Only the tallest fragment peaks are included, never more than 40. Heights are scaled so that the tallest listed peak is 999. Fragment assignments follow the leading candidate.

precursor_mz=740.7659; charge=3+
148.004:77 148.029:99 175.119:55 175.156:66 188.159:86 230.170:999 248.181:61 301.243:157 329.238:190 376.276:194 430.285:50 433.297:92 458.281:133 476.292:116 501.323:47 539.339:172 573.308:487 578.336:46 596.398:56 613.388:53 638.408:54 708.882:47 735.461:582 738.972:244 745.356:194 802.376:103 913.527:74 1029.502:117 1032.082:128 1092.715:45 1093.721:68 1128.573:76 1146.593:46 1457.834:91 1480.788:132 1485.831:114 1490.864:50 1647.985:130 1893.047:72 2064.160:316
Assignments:
m/z 376.276: y1+
m/z 539.339: y2+
m/z 638.408: y3+
m/z 735.461: y4+
m/z 1092.715: y5+
m/z 596.398: y6++
m/z 1647.985: y11+
m/z 329.238: b1+
m/z 458.281: b2+
m/z 573.308: b3+
m/z 745.356: b5+
m/z 802.376: b6+
m/z 1029.502: b8+
m/z 1128.573: b9+
m/z 1485.831: b10+
m/z 301.243: a1+
m/z 430.285: a2+
m/z 1457.834: a10+
m/z 230.170: tag ion
Proposed sequence: [TMT6plex]-VEN[Deamidated]GDGINVK[TMT6plex]PVYK[TMT6plex], 50%; else [TMT6plex]-VEN[Deamidated]GDGLNVK[TMT6plex]PVYK[TMT6plex], 50%

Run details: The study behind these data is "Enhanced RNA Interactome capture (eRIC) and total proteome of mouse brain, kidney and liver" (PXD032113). The sample is from Mus musculus. Sample details: strain: C57BL/6J; genotype: wild type. The protein sample was treated with trypsin for digestion. For these measurements the instrument was Orbitrap Fusion Lumos.